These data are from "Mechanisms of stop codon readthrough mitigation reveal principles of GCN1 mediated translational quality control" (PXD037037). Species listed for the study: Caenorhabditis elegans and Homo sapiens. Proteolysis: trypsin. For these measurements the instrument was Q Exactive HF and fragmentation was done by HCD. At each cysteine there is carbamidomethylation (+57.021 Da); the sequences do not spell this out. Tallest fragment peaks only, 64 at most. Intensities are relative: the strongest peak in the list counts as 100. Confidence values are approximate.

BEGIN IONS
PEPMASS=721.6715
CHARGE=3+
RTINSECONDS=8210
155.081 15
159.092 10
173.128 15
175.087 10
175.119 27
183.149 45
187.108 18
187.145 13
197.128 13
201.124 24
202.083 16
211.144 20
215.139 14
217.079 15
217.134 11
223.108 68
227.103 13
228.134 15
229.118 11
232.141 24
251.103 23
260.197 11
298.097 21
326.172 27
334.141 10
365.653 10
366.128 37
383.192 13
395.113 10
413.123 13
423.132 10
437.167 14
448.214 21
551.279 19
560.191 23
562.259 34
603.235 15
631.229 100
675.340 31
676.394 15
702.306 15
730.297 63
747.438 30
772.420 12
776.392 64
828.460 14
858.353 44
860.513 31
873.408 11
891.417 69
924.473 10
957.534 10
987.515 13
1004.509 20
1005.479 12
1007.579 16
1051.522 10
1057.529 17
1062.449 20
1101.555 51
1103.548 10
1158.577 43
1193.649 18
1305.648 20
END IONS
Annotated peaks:
  175.119 y1
  232.141 y2
  448.214 y4
  562.259 y5
  675.340 y6
  776.392 y7
  891.417 y8
  1004.509 y9
  1101.555 y10
  551.279 y10++
  1158.577 y11
  1305.648 y12
  298.097 b2
  413.123 b3
  560.191 b4
  631.229 b5
  730.297 b6
  365.653 b6++
  858.353 b7
  1062.449 b9
  873.408 y8-H2O
  395.113 b3-H2O
  603.235 a5
  702.306 a6
  155.081 GP internal
  183.149 PL-CO internal
  187.145 TL-CO internal
  197.128 TL-H2O internal
  201.124 LD-CO internal
  202.083 NS internal
  211.144 PL internal
  215.139 TL internal
  228.134 VQ internal
  229.118 LD internal
  326.172 PLD internal
  334.141 DFA internal
  383.192 GPLD internal
  423.132 CDF internal
Peptide: HCDFAVQFGPLDTLNSEGR (0.99)
Mods: only the fixed ones; Formula: C93H139N27O31S; Calculated monoisotopic mass: 2161.9851 Da; Precursor mass error: +3.5 ppm; Bonds covered: 16 of 18; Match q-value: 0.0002; Protein match: UDP-glucuronosyltransferase (ugt-16, G5EGK7); Residues: 466-484; Measured neutral mass: 2161.993 Da